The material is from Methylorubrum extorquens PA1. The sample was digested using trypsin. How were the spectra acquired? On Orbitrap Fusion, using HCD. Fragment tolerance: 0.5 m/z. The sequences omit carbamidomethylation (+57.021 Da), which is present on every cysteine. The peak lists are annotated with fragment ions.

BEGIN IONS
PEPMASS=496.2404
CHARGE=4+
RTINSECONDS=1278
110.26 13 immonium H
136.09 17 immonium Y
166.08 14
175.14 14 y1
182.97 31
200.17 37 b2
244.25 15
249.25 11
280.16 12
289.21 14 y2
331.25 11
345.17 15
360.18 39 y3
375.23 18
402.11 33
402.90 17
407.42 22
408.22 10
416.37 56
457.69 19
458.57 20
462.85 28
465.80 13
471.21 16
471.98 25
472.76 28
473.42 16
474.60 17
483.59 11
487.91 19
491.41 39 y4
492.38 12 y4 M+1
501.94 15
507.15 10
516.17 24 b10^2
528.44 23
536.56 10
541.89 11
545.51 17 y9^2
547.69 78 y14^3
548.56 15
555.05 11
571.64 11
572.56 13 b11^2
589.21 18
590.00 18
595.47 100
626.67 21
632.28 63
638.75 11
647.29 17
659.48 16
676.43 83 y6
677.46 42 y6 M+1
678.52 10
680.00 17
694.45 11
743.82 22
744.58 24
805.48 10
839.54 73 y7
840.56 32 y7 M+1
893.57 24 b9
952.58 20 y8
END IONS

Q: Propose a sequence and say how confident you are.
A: AQAAHQQASHLYGQMANR, secure, 99%